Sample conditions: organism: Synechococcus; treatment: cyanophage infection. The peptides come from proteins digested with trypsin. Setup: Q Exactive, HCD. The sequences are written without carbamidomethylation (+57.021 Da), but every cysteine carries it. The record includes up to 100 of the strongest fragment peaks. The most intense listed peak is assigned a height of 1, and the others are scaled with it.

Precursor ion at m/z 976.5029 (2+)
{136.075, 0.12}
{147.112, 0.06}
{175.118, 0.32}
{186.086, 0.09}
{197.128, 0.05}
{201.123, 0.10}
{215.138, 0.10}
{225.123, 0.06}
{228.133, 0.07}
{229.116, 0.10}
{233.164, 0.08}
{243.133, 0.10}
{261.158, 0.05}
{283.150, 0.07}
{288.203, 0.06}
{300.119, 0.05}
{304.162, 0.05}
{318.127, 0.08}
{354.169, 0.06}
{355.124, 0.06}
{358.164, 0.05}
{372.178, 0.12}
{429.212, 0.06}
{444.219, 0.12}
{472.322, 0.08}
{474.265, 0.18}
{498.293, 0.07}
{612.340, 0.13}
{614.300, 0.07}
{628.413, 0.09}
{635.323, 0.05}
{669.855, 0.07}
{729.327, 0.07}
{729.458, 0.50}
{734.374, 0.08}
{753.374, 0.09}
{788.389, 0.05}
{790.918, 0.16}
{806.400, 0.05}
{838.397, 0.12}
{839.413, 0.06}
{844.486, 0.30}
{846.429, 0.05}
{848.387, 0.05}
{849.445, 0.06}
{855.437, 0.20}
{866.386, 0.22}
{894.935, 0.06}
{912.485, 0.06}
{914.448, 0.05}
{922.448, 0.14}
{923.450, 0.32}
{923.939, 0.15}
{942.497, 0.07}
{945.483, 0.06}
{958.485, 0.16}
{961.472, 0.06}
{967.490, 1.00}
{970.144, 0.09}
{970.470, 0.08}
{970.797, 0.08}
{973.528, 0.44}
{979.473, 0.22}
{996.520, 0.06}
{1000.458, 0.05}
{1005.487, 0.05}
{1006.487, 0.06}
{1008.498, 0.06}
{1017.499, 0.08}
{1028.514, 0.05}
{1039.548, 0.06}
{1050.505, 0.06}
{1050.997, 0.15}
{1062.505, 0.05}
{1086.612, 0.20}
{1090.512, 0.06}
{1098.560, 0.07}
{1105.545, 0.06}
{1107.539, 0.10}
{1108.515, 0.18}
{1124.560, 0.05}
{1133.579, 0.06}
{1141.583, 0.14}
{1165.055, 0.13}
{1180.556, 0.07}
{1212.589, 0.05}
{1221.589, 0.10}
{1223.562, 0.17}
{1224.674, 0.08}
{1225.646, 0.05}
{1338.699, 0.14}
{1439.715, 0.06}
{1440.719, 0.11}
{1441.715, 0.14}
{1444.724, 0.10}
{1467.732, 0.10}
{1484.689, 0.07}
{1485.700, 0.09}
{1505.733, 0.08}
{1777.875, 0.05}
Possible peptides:
#1 EIELEDHIEN(+0.98)TGVALIR [99%]
Modified residues: deamidation on N10 | Intensity explained: 49% | Bonds covered: 13 of 16 | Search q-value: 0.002 | Observed mass: 1950.991 Da
Marked peaks:
| m/z | ion |
|---|---|
| 967.490 | precursor-H2O++ |
| 729.458 | y7 |
| 973.528 | y9 |
| 175.118 | y1 |
| 844.486 | y8 |
| 866.386 | b7 |
| 979.473 | b8 |
| 1086.612 | y10 |
| 855.437 | y15++ |
| 1108.515 | b9 |
| 790.918 | y14++ |
| 1338.699 | y12 |
| 612.340 | y11++ |
| 372.178 | b3 |
| 838.397 | a7 |
| 215.138 | a2 |
| 243.133 | b2 |
| 1467.732 | y13 |
| 628.413 | y6 |
| 734.374 | y13++ |
| 472.322 | y4 |
| 228.133 | int. GVA |
| 729.327 | b6 |
| 614.300 | b5 |
| 669.855 | y12++ |
| 961.472 | b8-H2O |
| 1090.512 | b9-H2O |
| 225.123 | b2-H2O |
| 288.203 | y2 |
| 354.169 | b3-H2O |
| 848.387 | b7-H2O |
| 846.429 | y15-H2O++ |
| 1777.875 | b16 |